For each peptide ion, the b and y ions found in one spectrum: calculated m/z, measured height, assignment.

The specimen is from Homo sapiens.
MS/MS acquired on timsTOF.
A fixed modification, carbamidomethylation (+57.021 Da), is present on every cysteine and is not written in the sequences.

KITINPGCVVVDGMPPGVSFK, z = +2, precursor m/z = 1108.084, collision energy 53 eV
381.213 83 y3
456.318 85 b4
570.361 34 b5
634.356 100 y6
667.414 95 b6
731.409 99 y7
884.466 45 b8
919.471 46 y9
1232.634 71 y12
1296.698 51 b12
1491.733 58 y14

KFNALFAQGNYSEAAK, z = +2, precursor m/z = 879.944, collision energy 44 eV
218.150 74 y2
276.171 31 b2
289.187 49 y3
390.214 31 b3
418.230 56 y4
461.251 51 b4
505.262 46 y5
574.335 92 b5
668.325 48 y6
721.403 100 b6
782.368 23 y7
792.440 10 b7
839.389 98 y8
920.499 24 b8
967.448 75 y9
977.520 35 b9
1038.485 15 y10
1091.563 18 b10
1185.553 31 y11
1298.638 33 y12
1369.675 8 y13
1483.718 25 y14
1630.786 30 y15

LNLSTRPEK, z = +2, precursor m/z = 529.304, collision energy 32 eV
228.134 7 b2
276.155 6 y2
341.218 14 b3
373.208 1 y3
529.298 14 b5
529.309 18 y4
630.357 38 y5
685.399 19 b6
717.389 100 y6
782.452 4 b7
830.473 67 y7
911.495 4 b8
944.516 29 y8

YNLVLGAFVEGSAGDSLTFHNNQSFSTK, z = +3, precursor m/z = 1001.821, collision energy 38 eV
1163.609 53 b11
1218.085 62 b23++
1310.612 100 y11
1378.651 34 b26++

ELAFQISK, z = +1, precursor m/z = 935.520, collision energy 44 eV
314.171 96 b3
347.229 95 y3
475.287 79 y4
589.298 89 b5
622.356 66 y5
693.393 73 y6
702.382 100 b6
789.414 99 b7

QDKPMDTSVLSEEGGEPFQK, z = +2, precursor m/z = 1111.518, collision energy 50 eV
372.188 71 b3
519.293 74 y4
715.308 100 b6
891.421 83 y8
1107.495 44 y10

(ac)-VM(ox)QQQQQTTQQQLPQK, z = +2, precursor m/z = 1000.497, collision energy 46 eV
372.224 100 y3
485.308 63 y4
741.425 23 y6
869.484 10 y7
1071.579 60 y9
1327.696 59 y11

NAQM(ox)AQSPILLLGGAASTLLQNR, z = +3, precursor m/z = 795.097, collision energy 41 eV
314.146 63 b3
417.220 18 y3
530.305 100 y4
532.218 50 b5
643.389 22 y5
744.436 36 y6
747.309 43 b7
831.468 50 y7
902.505 93 y8
957.446 80 b9
973.543 30 y9
1030.564 24 y10
1070.530 12 b10
1087.585 16 y11
1200.670 26 y12

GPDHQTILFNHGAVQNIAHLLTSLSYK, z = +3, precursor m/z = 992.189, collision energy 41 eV
407.167 90 b4
535.226 46 b5
597.324 62 y5
659.320 88 b12++
694.839 100 b13++
698.372 10 y6
857.978 85 y16++
862.442 26 b8
865.424 96 b16++
921.966 8 b17++
924.540 19 y8
957.484 46 b18++
1082.556 90 b20++
1113.605 46 y20++
1123.553 62 b10
1139.098 94 b21++
1284.700 42 y23++
1289.680 48 b24++

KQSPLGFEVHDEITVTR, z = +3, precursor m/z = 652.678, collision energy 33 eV
276.167 59 y2
344.193 38 b3
476.283 55 y4
485.751 100 y8++
535.285 48 y9++
554.330 35 b5
589.367 6 y5
673.341 21 y11++
684.333 34 b12++
701.852 30 y12++
758.394 57 y13++
758.420 58 b7
806.920 61 y14++
833.436 41 y7
850.436 56 y15++
887.462 29 b8
914.465 44 y16++
970.495 16 y8
986.531 17 b9

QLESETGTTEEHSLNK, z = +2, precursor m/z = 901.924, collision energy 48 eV
261.156 100 y2
371.193 76 b3
374.240 33 y3
458.225 81 b4
461.272 86 y4
587.267 71 b5
598.331 60 y5
688.315 36 b6
727.373 88 y6
856.416 81 y7
957.464 68 y8
1058.511 12 y9
1115.533 63 y10
1216.580 23 y11
1432.655 31 y13

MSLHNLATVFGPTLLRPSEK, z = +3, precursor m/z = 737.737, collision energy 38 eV
460.240 21 y4
469.223 41 b4
520.809 53 y9++
549.319 66 y10++
583.266 49 b5
622.854 88 y11++
634.826 67 b12++
672.388 37 y12++
685.350 64 b13++
696.350 57 b6
729.425 50 y6
758.430 41 y14++
767.387 79 b7
814.972 72 y15++
842.509 100 y7
868.435 41 b8
871.994 79 y16++
940.523 47 y17++
943.557 96 y8
967.503 49 b9
1033.049 50 b19++
1040.581 70 y19++
1040.610 13 y9
1097.631 61 y10
1171.593 30 b11
1244.700 36 y11